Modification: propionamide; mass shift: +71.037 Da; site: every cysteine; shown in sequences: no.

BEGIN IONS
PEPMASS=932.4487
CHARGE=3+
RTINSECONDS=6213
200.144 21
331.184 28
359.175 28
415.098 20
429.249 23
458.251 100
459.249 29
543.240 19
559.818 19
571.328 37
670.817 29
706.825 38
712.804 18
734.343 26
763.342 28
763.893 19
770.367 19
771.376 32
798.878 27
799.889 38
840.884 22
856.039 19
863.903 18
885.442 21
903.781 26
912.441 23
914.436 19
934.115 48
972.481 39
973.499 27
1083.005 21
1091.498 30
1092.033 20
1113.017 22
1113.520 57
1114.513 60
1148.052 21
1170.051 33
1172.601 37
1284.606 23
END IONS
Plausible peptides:
- NIMVIPDLYLNAGGVTVSYFEWLK with an iron(III) ion in place of three protons (+52.911 Da); the site is not settled | tentative, 40%
Precursor neutral mass: 2794.324 Da
Peaks accounted for:
885.442 y6
972.481 y7
1172.601 y9
1113.017 y19++
1284.606 y22++
359.175 b3
458.251 b4
571.328 b5
429.249 y3-NH3
331.184 a3
1113.520 y19++ 13C

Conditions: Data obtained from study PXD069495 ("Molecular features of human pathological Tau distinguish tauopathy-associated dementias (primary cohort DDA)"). The material is from Homo sapiens. Sample conditions: material: cerebral cortex; clinical group: Alzheimer disease; extract: sarkosyl-insoluble fraction. Proteins were subjected to digestion with trypsin. MS/MS acquired on timsTOF Pro.